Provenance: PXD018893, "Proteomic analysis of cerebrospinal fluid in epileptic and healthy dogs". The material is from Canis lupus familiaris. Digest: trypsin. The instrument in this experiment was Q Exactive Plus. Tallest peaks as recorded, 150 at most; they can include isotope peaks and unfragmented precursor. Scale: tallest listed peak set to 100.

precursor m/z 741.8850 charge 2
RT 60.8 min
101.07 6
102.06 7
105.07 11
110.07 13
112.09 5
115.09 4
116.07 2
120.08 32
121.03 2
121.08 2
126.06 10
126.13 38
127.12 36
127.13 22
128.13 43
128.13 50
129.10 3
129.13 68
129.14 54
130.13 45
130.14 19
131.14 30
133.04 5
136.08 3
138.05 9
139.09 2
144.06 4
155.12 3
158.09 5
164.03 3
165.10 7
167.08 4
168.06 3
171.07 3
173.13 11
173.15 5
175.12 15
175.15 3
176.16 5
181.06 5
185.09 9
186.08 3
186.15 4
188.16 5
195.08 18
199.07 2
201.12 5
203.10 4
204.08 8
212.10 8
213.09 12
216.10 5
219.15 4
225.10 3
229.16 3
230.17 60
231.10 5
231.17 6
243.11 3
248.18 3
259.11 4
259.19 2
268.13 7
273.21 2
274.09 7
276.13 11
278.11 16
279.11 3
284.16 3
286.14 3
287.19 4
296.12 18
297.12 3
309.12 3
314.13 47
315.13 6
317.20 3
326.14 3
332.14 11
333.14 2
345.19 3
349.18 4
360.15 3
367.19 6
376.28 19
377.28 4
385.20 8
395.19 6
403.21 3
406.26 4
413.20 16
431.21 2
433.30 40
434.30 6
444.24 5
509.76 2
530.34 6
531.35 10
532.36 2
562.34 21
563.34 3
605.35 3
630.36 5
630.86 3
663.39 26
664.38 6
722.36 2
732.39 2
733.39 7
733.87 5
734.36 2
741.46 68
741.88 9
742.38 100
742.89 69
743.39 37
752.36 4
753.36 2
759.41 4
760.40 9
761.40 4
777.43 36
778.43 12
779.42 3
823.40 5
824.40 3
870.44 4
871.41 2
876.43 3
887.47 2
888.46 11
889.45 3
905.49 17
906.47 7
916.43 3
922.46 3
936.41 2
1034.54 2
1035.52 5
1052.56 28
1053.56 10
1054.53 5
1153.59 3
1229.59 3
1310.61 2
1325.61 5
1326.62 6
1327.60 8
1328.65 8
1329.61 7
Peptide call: ETTVFQNTEGK[TMT6plex] - 99%
Elemental formula: C61[13C]4H104N15[15N]O23 | Bond coverage: 9 of 10 | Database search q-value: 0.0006 | Residues whose order the peaks leave open: E1-T2
Assignments: [(101.07, "imm Q"), (102.06, "a1"), (120.08, "imm F"), (121.08, "imm F 13C"), (126.13, "reporter"), (127.12, "reporter"), (127.13, "reporter"), (128.13, "reporter"), (128.13, "reporter"), (129.13, "reporter"), (129.14, "reporter"), (130.13, "reporter"), (130.14, "reporter"), (131.14, "reporter"), (173.13, "internal TV-CO"), (201.12, "internal TV"), (203.10, "a2"), (213.09, "b2-H2O"), (216.10, "internal NT"), (230.17, "whole tag"), (231.10, "b2"), (231.17, "whole tag 13C"), (243.11, "internal QN"), (276.13, "internal FQ"), (314.13, "b3-H2O"), (315.13, "b3-H2O 13C"), (332.14, "b3"), (376.28, "y1"), (377.28, "y1 13C"), (413.20, "b4-H2O"), (431.21, "b4"), (433.30, "y2"), (434.30, "y2 13C"), (444.24, "y6-H2O++"), (562.34, "y3"), (663.39, "y4"), (741.88, "p++"), (760.40, "y5-NH3"), (777.43, "y5"), (778.43, "y5 13C"), (888.46, "y6-NH3"), (905.49, "y6"), (1034.54, "y7-H2O"), (1052.56, "y7"), (1053.56, "y7 13C")]